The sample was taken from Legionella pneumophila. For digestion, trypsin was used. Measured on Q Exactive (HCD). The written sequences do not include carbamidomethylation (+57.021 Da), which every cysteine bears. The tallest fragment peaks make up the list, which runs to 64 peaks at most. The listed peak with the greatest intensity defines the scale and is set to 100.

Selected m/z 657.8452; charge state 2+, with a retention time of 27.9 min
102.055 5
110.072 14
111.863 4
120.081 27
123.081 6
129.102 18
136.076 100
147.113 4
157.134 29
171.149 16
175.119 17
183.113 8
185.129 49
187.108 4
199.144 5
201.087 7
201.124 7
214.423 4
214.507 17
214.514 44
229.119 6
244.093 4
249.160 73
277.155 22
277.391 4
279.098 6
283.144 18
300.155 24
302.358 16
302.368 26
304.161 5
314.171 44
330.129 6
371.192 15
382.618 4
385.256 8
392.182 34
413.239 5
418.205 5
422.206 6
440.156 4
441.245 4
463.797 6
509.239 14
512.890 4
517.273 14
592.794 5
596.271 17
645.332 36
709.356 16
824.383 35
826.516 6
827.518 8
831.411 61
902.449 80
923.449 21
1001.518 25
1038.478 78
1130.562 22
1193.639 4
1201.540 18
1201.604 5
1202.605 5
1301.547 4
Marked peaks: 175.119 -> y1+, 304.161 -> y2+, 418.205 -> y3+, 517.273 -> y4+, 645.332 -> y5+, 831.411 -> y6+, 902.449 -> y7+, 1001.518 -> y8+, 1130.562 -> y9+, 1201.604 -> y10+, 185.129 -> b2+, 314.171 -> b3+, 413.239 -> b4+, 592.794 -> y10-NH3++, 157.134 -> a2+, 300.155 -> int. AEV, 371.192 -> int. AEVA, 102.055 -> immonium E, 1202.605 -> y10+ M+1
Suggested sequence: IAEVAWQVNER
Reliability: confident, 99%
Not ruled out: nothing close
Molecular formula: C58H91N17O18 | Matched intensity: 37% | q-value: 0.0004 | Source protein: ATP-dependent protease ATPase subunit HslU (hslU, Q5ZXU0) | Measured neutral mass: 1313.676 Da | Stretches of unproven order: none
Probably co-isolated: IYDVDLSSGSMK, 2+, precursor 657.82. Ions: 147.113 -> y1+, 277.155 -> b2+, 392.182 -> b3+, 422.206 -> y4+, 509.239 -> y5+, 596.271 -> y6+, 709.356 -> y7+, 824.383 -> y8+, 923.449 -> y9+, 1038.478 -> y10+, 1201.540 -> y11+